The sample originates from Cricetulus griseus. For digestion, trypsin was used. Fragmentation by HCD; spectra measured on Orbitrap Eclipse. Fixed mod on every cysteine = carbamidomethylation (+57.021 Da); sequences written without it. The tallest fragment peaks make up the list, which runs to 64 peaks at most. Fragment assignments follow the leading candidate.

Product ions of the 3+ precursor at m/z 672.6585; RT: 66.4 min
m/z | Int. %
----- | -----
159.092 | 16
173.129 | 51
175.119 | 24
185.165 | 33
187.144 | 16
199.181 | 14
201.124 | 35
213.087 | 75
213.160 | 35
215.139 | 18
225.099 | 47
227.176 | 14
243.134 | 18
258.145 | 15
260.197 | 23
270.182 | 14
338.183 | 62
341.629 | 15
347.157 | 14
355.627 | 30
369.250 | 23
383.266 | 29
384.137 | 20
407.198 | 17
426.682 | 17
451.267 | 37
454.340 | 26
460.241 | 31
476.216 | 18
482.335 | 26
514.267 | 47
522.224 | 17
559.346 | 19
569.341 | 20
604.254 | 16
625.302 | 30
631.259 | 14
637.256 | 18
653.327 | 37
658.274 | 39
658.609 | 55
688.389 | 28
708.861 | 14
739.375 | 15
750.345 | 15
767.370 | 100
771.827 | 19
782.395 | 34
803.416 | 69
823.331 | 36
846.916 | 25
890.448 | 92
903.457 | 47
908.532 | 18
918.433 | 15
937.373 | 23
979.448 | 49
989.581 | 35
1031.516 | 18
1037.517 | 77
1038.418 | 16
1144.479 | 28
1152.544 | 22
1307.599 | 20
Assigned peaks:
| m/z | ion |
|---|---|
| 187.144 | y3²⁺ |
| 225.099 | b2 |
| 260.197 | y2 |
| 338.183 | b3 |
| 451.267 | b4 |
| 559.346 | y5 |
| 625.302 | y11²⁺ |
| 653.327 | b6 |
| 688.389 | y6 |
| 739.375 | a7 |
| 750.345 | b7-NH3 |
| 767.370 | b7 |
| 803.416 | y7 |
| 890.448 | y8 |
| 979.448 | b9 |
| 1037.517 | y9 |
| 1152.544 | y10 |
Assignment: SHILSDNPDFSDEADIIK
Probability correct: 0.99
Mods: none; Monoisotopic mass: 2014.9484 Da; Matched intensity: 38%; Backbone bonds with an ion: 13 of 17; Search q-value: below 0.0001; Neutral mass: 2014.954 Da